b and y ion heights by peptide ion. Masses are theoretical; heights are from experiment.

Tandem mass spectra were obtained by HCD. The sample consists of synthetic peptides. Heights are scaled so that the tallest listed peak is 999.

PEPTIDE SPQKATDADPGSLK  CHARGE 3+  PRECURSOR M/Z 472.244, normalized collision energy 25
147.113 Th, 40 <y1>
185.092 Th, 90 <b2>
251.155 Th, 370 <y5++>
260.197 Th, 10 <y2>
307.169 Th, 30 <b6++>
308.669 Th, 60 <y6++>
313.151 Th, 20 <b3>
347.229 Th, 10 <y3>
364.682 Th, 120 <b7++>
400.201 Th, 70 <b8++>
401.701 Th, 10 <y8++>
404.250 Th, 80 <y4>
441.246 Th, 30 <b4>
452.225 Th, 20 <y9++>
457.714 Th, 380 <b9++>
501.303 Th, 999 <y5>
512.283 Th, 50 <b5>
534.751 Th, 10 <b11++>
551.791 Th, 60 <y11++>
613.330 Th, 50 <b6>
615.820 Th, 130 <y12++>
616.330 Th, 200 <y6>
664.346 Th, 130 <y13++>
687.367 Th, 100 <y7>
728.357 Th, 70 <b7>
799.394 Th, 40 <b8>
802.394 Th, 80 <y8>
903.442 Th, 20 <y9>
914.421 Th, 90 <b9>
974.479 Th, 20 <y10>

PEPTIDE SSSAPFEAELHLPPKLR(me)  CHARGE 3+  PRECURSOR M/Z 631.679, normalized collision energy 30
175.071 Th, 100 <b2>
189.135 Th, 60 <y1>
262.103 Th, 70 <b3>
312.713 Th, 90 <y5++>
494.327 Th, 20 <y8++>
527.366 Th, 20 <y4>
594.367 Th, 70 <y10++>
624.419 Th, 549 <y5>
658.888 Th, 120 <y11++>
732.422 Th, 130 <y12++>
737.503 Th, 150 <y6>
780.948 Th, 999 <y13++>
796.409 Th, 20 <b15++>
816.467 Th, 100 <y14++>
859.983 Th, 180 <y15++>
874.562 Th, 160 <y7>
903.499 Th, 20 <y16++>
987.646 Th, 20 <y8>

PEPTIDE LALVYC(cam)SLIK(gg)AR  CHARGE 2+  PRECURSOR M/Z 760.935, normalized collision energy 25
175.119 Th, 50 <y1>
185.128 Th, 140 <b2>
246.156 Th, 110 <y2>
298.213 Th, 430 <b3>
397.281 Th, 200 <b4>
481.266 Th, 20 <y7++>
488.294 Th, 210 <y3>
560.344 Th, 80 <b5>
562.798 Th, 110 <y8++>
601.378 Th, 170 <y4>
612.332 Th, 130 <y9++>
668.874 Th, 170 <y10++>
704.392 Th, 70 <y11++>
714.462 Th, 90 <y5>
720.375 Th, 40 <b6>
801.494 Th, 260 <y6>
807.407 Th, 30 <b7>
920.491 Th, 50 <b8>
961.525 Th, 500 <y7>
1033.575 Th, 40 <b9>
1124.588 Th, 999 <y8>
1223.656 Th, 210 <y9>
1275.713 Th, 30 <b10>
1336.741 Th, 40 <y10>
1346.750 Th, 20 <b11>

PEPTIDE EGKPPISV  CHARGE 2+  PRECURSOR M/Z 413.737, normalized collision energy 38
118.086 Th, 767 <y1>
205.118 Th, 999 <y2>
315.166 Th, 37 <b3>
412.219 Th, 219 <b4>
415.255 Th, 37 <y4>
509.272 Th, 61 <b5>
512.308 Th, 183 <y5>
622.356 Th, 37 <b6>
709.388 Th, 12 <b7>